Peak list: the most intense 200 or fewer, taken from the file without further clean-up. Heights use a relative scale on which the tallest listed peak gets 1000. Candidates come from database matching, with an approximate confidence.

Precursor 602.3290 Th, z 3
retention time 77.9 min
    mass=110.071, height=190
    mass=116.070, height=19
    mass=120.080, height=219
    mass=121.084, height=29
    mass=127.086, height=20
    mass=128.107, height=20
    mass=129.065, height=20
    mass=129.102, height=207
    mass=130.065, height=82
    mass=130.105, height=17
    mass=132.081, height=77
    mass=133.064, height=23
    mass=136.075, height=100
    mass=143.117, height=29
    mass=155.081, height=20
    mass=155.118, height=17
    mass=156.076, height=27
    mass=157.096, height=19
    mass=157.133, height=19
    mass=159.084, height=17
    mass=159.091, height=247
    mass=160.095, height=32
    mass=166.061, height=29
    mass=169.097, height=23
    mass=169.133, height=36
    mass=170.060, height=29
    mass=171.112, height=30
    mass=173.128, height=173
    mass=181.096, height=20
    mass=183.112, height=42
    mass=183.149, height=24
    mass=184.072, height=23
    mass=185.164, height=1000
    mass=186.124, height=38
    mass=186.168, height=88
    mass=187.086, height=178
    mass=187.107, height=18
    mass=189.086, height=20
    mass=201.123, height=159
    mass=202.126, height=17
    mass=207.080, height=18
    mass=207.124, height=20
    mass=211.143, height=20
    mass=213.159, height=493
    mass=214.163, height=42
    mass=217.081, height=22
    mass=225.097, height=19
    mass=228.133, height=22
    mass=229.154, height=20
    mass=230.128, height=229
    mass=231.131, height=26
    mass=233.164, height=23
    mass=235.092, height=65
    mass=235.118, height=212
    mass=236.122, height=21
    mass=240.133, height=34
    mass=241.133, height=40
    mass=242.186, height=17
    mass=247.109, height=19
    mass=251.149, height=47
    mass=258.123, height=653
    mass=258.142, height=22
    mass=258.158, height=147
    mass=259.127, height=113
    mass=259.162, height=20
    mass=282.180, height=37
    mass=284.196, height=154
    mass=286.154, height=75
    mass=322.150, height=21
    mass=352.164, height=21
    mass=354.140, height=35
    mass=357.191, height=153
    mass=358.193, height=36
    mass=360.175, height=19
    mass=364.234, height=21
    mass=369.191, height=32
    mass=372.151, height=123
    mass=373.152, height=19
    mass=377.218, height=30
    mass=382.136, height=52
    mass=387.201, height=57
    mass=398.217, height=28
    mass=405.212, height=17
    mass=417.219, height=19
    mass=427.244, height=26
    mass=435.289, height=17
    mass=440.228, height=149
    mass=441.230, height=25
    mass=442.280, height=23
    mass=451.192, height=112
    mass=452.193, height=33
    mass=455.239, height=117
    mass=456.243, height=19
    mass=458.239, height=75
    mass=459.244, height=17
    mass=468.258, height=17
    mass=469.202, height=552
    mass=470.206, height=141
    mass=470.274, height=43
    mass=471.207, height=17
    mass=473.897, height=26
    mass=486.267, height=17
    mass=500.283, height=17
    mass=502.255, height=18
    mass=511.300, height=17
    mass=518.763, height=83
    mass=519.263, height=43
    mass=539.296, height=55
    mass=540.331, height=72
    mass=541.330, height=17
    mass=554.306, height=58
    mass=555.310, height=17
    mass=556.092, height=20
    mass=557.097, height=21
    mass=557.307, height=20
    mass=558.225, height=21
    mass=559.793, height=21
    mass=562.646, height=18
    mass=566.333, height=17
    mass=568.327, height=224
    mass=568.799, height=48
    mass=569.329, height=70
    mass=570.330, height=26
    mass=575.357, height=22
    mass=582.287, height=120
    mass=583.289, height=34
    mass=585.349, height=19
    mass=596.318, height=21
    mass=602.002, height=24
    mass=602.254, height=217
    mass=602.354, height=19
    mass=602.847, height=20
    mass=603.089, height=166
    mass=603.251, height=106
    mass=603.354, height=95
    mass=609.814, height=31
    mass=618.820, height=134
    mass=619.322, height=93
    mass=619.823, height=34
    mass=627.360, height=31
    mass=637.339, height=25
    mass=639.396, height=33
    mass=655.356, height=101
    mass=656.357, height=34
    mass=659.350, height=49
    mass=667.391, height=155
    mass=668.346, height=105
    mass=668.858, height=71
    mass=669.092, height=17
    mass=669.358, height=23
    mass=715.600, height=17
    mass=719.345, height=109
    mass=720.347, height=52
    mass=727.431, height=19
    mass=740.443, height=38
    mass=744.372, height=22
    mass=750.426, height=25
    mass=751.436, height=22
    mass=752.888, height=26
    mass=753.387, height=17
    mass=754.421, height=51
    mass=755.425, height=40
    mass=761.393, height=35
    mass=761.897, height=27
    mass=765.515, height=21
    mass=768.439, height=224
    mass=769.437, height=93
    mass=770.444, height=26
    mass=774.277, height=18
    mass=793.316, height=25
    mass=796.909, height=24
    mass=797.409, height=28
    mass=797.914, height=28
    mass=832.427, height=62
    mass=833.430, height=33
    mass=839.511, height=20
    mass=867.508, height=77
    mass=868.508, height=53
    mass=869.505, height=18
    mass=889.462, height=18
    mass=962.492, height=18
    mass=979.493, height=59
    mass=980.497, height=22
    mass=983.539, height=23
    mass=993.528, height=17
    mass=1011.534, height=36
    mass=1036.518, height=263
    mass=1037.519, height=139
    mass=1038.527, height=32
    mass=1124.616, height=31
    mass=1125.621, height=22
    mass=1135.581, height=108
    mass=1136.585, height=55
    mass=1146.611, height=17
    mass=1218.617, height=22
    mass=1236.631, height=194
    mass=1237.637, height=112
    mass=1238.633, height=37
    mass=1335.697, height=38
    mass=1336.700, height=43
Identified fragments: a2 (185.16), internal-AW (258.12), y4 (469.20), b2 (213.16), y9 (1036.52), imm. W (159.09), internal-AW-CO (230.13), imm. F (120.08), internal-PH (235.12), internal-VG-CO (129.10), y11 (1236.63), imm. H (110.07), internal-VT-CO (173.13), internal-VT (201.12), b3 (284.20), internal-VAW (357.19), internal-WV-CO (258.16), y4+i (470.21), y9+i (1037.52), y11(2+) (618.82), y3 (372.15), y5 (582.29), internal-GFLH (455.24), internal-AW+i (259.13), y11+i (1237.64), y4-H2O (451.19), y6 (719.35), y10 (1135.58), y11(2+)+i (619.32), a2+i (186.17), y9(2+) (518.76), internal-AWVT (458.24), internal-WV (286.15), y2 (235.09), y7 (832.43), y8 (979.49), internal-WVT (387.20), y10+i (1136.59), y6+i (720.35), y12-H2O(2+) (659.35), internal-LH (251.15), b4 (470.27), y12+i (1336.70), y9(2+)+i (519.26), b2+i (214.16), internal-VT-H2O (183.11), y12 (1335.70), y11+2i (1238.63), internal-VAW+i (358.19), y13(2+) (761.39), y3-H2O (354.14), internal-TVG-H2O (240.13), y11(2+)+2i (619.82), y5+i (583.29), y7+i (833.43), y4-H2O+i (452.19), internal-WVT-H2O (369.19), imm. W+i (160.10), y9+2i (1038.53), y11-H2O(2+) (609.81), internal-VA (171.11), internal-VA-CO (143.12), imm. F+i (121.08), internal-FLH (398.22), y14(2+)+i (797.41), y14(2+)+2i (797.91), y13(2+)+i (761.90), internal-AW-CO+i (231.13), internal-IP-CO (183.15), y14(2+) (796.91), a4 (442.28), y8+i (980.50), internal-TVG (258.14), y2-H2O (217.08), y11-H2O (1218.62), internal-PH+i (236.12), precursor-H2O(3+) (596.32), internal-PHS (322.15), internal-LHI (364.23), internal-IP (211.14), internal-WV-CO+i (259.16), internal-PH-CO (207.12), internal-GFLH+i (456.24), internal-HS (225.10), y6(2+) (360.18), internal-VG (157.10), y3+i (373.15), internal-AWVT+i (459.24), internal-FLHI (511.30), y4+2i (471.21), internal-VT+i (202.13), internal-VG-CO+i (130.11), internal-WVTV (486.27), internal-TVGF (405.21)
Sequences that fit:
1. LVAWVTVGFLHIPHSE [near certain]
Calculated monoisotopic mass: 1803.9672 Da
Error: -1.1 ppm
Matched intensity: 66%
Bonds covered: 13 of 15
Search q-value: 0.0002
Source protein: Diamine oxidase [copper-containing] (AOC1, P19801)
Residues: 665-680
Measured neutral mass: 1803.965 Da

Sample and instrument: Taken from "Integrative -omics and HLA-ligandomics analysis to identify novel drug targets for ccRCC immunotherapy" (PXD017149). The origin of the sample is Homo sapiens. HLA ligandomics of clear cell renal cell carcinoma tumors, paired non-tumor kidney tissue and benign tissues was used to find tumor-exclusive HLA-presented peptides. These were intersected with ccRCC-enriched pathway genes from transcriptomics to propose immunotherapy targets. Sample details: material: tumor tissue; clinical group: clear cell renal cell carcinoma; extract: HLA class II peptides (Tü39 and L243 immunoprecipitation). The experiment did not involve protease digestion of the sample. Instrument = LTQ Orbitrap; fragmentation = HCD.